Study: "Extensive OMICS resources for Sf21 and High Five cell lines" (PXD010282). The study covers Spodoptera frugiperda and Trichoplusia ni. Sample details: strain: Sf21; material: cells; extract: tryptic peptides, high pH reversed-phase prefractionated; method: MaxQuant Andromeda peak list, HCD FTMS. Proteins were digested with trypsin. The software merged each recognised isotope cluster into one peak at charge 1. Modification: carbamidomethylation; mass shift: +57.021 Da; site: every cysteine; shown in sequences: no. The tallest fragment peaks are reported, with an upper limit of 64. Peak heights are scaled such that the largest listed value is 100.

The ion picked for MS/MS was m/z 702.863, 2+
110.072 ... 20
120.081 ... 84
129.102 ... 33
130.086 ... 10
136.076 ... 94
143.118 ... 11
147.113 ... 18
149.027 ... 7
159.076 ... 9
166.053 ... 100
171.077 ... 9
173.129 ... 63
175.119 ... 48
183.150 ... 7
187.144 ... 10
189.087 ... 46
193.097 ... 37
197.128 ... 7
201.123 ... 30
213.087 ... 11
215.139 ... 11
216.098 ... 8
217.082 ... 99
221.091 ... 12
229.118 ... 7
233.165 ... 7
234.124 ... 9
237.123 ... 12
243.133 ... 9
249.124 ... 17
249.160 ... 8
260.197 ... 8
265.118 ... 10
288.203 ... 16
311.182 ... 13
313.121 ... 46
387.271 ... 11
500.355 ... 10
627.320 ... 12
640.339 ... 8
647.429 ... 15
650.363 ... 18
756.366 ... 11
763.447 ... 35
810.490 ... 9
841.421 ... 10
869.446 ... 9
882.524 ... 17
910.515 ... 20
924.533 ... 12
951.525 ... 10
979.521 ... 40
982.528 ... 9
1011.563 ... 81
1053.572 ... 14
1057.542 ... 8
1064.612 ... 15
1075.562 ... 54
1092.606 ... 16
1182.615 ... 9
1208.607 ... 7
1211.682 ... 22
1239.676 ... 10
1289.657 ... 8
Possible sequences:
1. SELPGRPLELFM(ox)	99%
Chemical formula: C63H101N15O19S
Calculated monoisotopic mass: 1403.7119 Da
Matched intensity: 47%
Bonds covered: 6 of 11
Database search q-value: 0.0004
Source protein: small monomeric GTPase (LOC118268202, A0A2H1WAN2)
Residues: 161-172
Organism: Spodoptera frugiperda
Annotation:
110.072 ... 20 [unassigned]
120.081 ... 84 [imm F]
129.102 ... 33 [unassigned]
130.086 ... 10 [unassigned]
136.076 ... 94 [unassigned]
143.118 ... 11 [unassigned]
147.113 ... 18 [unassigned]
149.027 ... 7 [unassigned]
159.076 ... 9 [unassigned]
166.053 ... 100 [y1]
171.077 ... 9 [unassigned]
173.129 ... 63 [unassigned]
175.119 ... 48 [unassigned]
183.150 ... 7 [unassigned]
187.144 ... 10 [unassigned]
189.087 ... 46 [a2]
193.097 ... 37 [unassigned]
197.128 ... 7 [unassigned]
201.123 ... 30 [unassigned]
213.087 ... 11 [unassigned]
215.139 ... 11 [unassigned]
216.098 ... 8 [unassigned]
217.082 ... 99 [b2]
221.091 ... 12 [unassigned]
229.118 ... 7 [unassigned]
233.165 ... 7 [unassigned]
234.124 ... 9 [unassigned]
237.123 ... 12 [unassigned]
243.133 ... 9 [unassigned]
249.124 ... 17 [y2-CH4SO]
249.160 ... 8 [unassigned]
260.197 ... 8 [unassigned]
265.118 ... 10 [unassigned]
288.203 ... 16 [unassigned]
311.182 ... 13 [int(PGR)]
313.121 ... 46 [y2]
387.271 ... 11 [unassigned]
500.355 ... 10 [unassigned]
627.320 ... 12 [unassigned]
640.339 ... 8 [b6]
647.429 ... 15 [unassigned]
650.363 ... 18 [int(PGRPLE)]
756.366 ... 11 [unassigned]
763.447 ... 35 [unassigned]
810.490 ... 9 [unassigned]
841.421 ... 10 [unassigned]
869.446 ... 9 [unassigned]
882.524 ... 17 [unassigned]
910.515 ... 20 [unassigned]
924.533 ... 12 [unassigned]
951.525 ... 10 [a9]
979.521 ... 40 [b9]
982.528 ... 9 [unassigned]
1011.563 ... 81 [y9-CH4SO]
1053.572 ... 14 [unassigned]
1057.542 ... 8 [y9-H2O]
1064.612 ... 15 [a10]
1075.562 ... 54 [y9]
1092.606 ... 16 [b10]
1182.615 ... 9 [unassigned]
1208.607 ... 7 [unassigned]
1211.682 ... 22 [a11]
1239.676 ... 10 [b11]
1289.657 ... 8 [unassigned]